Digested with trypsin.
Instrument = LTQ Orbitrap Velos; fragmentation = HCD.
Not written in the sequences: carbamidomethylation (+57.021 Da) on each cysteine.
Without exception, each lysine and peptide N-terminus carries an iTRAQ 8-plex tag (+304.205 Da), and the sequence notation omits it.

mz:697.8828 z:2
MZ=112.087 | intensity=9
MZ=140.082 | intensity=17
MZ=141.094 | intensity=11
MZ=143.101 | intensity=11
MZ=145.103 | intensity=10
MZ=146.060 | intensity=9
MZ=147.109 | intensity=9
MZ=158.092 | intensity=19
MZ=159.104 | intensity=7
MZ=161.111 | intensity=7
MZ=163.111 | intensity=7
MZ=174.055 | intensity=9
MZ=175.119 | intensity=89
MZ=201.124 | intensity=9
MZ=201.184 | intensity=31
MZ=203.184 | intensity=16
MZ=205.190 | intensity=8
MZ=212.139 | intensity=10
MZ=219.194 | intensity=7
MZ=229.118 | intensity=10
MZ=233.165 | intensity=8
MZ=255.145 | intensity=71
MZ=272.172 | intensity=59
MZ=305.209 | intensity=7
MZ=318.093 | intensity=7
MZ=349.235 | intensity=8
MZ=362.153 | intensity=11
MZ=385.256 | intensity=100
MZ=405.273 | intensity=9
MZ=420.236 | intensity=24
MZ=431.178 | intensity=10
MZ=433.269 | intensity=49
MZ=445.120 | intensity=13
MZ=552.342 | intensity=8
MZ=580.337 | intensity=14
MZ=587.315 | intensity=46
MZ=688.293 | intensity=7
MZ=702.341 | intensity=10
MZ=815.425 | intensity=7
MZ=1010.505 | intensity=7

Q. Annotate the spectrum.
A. 112.087 imm R-NH3, 158.092 y1-NH3, 175.119 y1, 201.124 internal LD-CO, 229.118 internal LD, 255.145 y2-NH3, 272.172 y2, 305.209 tag ion, 318.093 internal DSD, 385.256 y3, 405.273 a1, 431.178 internal LDSD, 433.269 b1, 552.342 a2, 580.337 b2, 587.315 y5, 702.341 y6, 815.425 y7, 1010.505 b6

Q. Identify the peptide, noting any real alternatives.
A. {"QFLDSDIPR": "confident"}